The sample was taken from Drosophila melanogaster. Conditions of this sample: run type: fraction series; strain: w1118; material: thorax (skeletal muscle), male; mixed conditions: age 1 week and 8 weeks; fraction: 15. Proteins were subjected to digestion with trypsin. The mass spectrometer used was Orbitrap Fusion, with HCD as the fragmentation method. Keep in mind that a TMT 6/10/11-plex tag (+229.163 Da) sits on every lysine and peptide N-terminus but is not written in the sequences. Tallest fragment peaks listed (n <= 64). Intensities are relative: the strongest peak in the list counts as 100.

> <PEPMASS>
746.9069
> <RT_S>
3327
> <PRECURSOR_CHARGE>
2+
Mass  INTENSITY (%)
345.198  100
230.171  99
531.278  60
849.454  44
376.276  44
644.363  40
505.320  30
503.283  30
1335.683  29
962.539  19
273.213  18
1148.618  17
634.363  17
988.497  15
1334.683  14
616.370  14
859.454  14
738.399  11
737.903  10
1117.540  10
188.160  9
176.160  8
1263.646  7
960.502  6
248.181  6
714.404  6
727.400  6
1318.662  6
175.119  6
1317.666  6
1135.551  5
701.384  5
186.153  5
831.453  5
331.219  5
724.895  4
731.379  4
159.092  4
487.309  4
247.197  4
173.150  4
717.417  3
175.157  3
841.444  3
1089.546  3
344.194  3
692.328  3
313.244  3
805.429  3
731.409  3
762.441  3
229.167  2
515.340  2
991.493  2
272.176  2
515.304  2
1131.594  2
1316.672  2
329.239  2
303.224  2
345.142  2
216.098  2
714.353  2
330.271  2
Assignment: DWLTNEEK
Match confidence: very high, 99%
Mods: only the fixed ones
Formula: C61[13C]8H107N13[15N]2O21
Monoisotopic mass: 1491.7975 Da
Explained intensity: 76%
Backbone bonds with an ion: 6 of 7
Precursor neutral mass: 1491.799 Da
Residues the ladder does not order: T4-N5
Peak labels: 345.198 b1; 230.171 whole tag; 531.278 b2; 849.454 y5; 376.276 y1; 644.363 b3; 505.320 y2; 503.283 a2; 962.539 y6; 1148.618 y7; 634.363 y3; 988.497 b6; 616.370 a3; 859.454 b5; 738.399 p-NH3^2; 737.903 p-H2O^2; 1117.540 b7; 960.502 a6; 727.400 b4-H2O; 831.453 a5; 731.379 y4-NH3; 159.092 immonium W; 487.309 y2-H2O; 841.444 b5-H2O; 1089.546 a7; 1131.594 y7-NH3; 345.142 int(TNE); 216.098 int(TN)